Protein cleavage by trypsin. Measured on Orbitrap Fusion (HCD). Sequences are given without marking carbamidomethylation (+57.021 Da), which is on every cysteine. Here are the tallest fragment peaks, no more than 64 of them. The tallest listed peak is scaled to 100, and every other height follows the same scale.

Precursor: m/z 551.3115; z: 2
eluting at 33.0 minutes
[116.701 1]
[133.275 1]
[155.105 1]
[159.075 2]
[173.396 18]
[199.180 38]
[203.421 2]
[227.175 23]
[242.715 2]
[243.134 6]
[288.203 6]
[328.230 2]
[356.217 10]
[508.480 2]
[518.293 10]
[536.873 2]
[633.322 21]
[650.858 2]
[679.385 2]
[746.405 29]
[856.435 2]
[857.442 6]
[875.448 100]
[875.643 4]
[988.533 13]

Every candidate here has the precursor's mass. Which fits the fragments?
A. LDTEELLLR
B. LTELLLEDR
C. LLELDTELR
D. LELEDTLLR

Candidate C. Count the b and y ions that match: 2 for A, 1 for B, 8 for C and 5 for D.

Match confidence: 0.99
Fragment annotation:
| m/z | ion |
|---|---|
| 199.180 | a2 |
| 227.175 | b2 |
| 243.134 | int(LE) |
| 288.203 | y2 |
| 356.217 | b3 |
| 518.293 | y4 |
| 633.322 | y5 |
| 746.405 | y6 |
| 857.442 | y7-18 |
| 875.448 | y7 |
| 988.533 | y8 |